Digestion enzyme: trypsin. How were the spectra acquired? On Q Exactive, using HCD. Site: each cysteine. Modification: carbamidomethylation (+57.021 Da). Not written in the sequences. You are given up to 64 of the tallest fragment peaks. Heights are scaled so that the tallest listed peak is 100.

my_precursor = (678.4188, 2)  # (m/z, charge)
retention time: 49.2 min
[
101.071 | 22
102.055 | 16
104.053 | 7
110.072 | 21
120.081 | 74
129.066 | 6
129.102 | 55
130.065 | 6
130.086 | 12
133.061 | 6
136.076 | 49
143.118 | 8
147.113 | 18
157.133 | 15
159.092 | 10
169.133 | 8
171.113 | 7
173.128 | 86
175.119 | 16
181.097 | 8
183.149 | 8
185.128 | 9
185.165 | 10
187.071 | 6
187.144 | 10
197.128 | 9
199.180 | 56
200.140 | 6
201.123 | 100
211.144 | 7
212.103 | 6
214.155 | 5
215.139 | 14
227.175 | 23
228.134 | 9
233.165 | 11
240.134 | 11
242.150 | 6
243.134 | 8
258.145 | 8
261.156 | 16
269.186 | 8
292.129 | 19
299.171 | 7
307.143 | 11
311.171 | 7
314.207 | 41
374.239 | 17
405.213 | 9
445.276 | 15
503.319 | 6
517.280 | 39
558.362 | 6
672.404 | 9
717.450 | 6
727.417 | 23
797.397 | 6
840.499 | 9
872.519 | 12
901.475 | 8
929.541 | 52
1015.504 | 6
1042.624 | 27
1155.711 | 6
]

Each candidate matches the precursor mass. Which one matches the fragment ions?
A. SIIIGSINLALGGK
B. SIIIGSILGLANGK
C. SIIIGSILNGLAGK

A, namely SIIIGSINLALGGK. b and y ions that find a matching peak: 12 for A, 8 for B and 9 for C.

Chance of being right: 0.99
Peak labels:
129.102	y1-H2O
130.086	y1-NH3
147.113	y1
173.128	a2
201.123	b2
228.134	int LGG
240.134	int IGS-H2O
242.150	int ALG
258.145	int IGS
261.156	y3
299.171	int NLA
314.207	b3
374.239	y4
445.276	y5
558.362	y6
672.404	y7
872.519	y9
929.541	y10
1042.624	y11
1155.711	y12